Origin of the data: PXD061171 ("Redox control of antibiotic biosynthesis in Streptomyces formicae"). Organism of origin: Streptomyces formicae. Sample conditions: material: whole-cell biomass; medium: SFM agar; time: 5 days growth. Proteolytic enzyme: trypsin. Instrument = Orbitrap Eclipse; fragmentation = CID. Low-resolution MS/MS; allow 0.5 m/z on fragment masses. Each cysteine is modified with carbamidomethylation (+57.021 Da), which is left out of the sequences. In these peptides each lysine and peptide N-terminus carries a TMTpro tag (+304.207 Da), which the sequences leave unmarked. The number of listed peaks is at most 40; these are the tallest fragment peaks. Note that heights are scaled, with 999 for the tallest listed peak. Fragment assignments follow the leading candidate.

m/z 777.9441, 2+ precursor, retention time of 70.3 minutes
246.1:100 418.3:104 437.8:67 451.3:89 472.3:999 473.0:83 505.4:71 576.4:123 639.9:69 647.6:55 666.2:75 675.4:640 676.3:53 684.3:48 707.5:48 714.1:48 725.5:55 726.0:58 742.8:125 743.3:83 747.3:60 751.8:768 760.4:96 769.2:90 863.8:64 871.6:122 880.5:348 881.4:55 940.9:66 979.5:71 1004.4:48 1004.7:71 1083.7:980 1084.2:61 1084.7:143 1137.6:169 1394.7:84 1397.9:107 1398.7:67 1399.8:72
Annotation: y2 +AR at 246.1, y4 +PE at 472.3, y6 +PD at 684.3, y8 +PV at 880.5, y9 +V at 979.5, y11 +SA at 1137.6, b1 +L at 418.3, b2 +S at 505.4, b3 +A at 576.4, b4 +V at 675.4, b6 +PV at 871.6, b8 +PD at 1083.7, y6-H2O at 666.2, a4 at 647.6, precursor-H2O++ at 769.2, b4 13C at 676.3, y8 13C at 881.4
Proposed sequence: LSAVPVPDPEAR
How sure: very strong, 99%
Next best: none
Modifications: only the fixed ones; Calculated mass: 1553.8738 Da; Precursor mass error: -0.1 ppm; Matched intensity: 63%; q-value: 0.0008; Specificity: one end was not made by the enzyme; Residues the ladder does not order: P5-V6, P7-D8, P9-E10, A11-R12